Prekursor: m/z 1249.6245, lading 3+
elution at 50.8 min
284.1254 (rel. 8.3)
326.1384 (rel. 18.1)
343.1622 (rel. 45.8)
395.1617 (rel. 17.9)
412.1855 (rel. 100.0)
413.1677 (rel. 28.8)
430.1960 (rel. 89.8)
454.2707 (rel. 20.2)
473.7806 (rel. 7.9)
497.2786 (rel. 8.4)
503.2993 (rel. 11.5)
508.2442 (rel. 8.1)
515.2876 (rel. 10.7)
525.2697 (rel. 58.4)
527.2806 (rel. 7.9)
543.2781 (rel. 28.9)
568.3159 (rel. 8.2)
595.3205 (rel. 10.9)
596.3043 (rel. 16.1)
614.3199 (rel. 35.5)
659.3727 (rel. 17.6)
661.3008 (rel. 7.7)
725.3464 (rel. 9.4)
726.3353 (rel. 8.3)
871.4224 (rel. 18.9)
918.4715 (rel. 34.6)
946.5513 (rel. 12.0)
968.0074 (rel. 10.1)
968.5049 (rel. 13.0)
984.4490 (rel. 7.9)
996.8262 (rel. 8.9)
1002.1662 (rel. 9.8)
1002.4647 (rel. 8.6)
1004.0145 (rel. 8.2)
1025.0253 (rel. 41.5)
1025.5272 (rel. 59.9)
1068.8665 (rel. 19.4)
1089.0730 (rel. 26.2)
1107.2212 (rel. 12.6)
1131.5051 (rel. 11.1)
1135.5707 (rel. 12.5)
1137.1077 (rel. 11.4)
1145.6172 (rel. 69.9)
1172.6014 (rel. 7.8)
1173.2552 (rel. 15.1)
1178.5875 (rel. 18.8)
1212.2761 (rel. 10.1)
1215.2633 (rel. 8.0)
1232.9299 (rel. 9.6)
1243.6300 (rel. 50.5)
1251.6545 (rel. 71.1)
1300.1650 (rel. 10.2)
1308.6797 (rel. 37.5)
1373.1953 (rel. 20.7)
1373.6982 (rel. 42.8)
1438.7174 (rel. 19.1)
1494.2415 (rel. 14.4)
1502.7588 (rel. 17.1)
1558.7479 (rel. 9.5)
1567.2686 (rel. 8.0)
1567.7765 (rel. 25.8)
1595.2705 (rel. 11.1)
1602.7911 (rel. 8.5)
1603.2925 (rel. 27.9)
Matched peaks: 503.2993 is y5 | 946.5513 is y9 | 473.7806 is y9^2 | 595.3205 is y11^2 +NE | 659.3727 is y12^2 +K | 918.4715 is y18^2 | 968.0074 is y19^2 +V | 1025.0253 is y20^2 +N | 1089.0730 is y21^2 +K | 1145.6172 is y22^2 +L | 1251.6545 is y24^2 +PD | 1308.6797 is y25^2 +N | 1373.1953 is y26^2 +E | 1438.7174 is y27^2 +M | 1502.7588 is y28^2 +Q | 1567.2686 is y29^2 +E | 1602.7911 is y30^2 +A | 1135.5707 is y32^3 +SI | 1178.5875 is y33^3 +E | 343.1622 is b3 +NVE | 430.1960 is b4 +S | 543.2781 is b5 +I | 614.3199 is b6 +A | 871.4224 is b8 +EQ | 1002.4647 is b9 +M | 1131.5051 is b10 +E | 1172.6014 is y11-17 | 1137.1077 is y22-17^2 | 1300.1650 is y25-17^2 | 1494.2415 is y28-17^2 | 1558.7479 is y29-17^2 | 326.1384 is b3-17 | 412.1855 is b4-18 | 413.1677 is b4-17 | 525.2697 is b5-18 | 596.3043 is b6-18 | 725.3464 is b7-18 | 726.3353 is b7-17 | 984.4490 is b9-18 | 515.2876 is a5 | 1243.6300 is p-18^3 | 454.2707 is int PDLK | 568.3159 is int PDLKN | 968.5049 is y19^2+i | 1025.5272 is y20^2+i | 1373.6982 is y26^2+i | 1567.7765 is y29^2+i | 1603.2925 is y30^2+i
Sequence: NVESIAEQMENPDLKNVGSSTGEKNERTSVAGTVR
Estimated confidence: 99%
Molecular formula: C152H256N48O60S | Calculated monoisotopic mass: 3745.8177 Da | Mass error: +9.1 ppm | Backbone bonds with an ion: 19 of 34 | Source protein: NAD-dependent protein deacetylase sirtuin-1 (SIRT1, Q96EB6) | Organism: Homo sapiens | Precursor neutral mass: 3745.852 Da | Order not fixed by the main ion series: N1-V2, P12-D13, G18-E23, N25-E26, R27-V30, A31-R35

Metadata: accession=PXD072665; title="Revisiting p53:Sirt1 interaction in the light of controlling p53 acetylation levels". Biological source: Homo sapiens. Recombinant proteins cross-linked with DSBU (50-fold excess, 4 °C, 60 min) or incubated with NAD+; digested with trypsin/AspN or ArgC; nano-LC C18 120 min gradient; timsTOF Pro DDA-PASEF. The sample: material: recombinant Sirt1; treatment: DSBU cross-linking; extract: AspN and trypsin digest. Proteolysis: trypsin.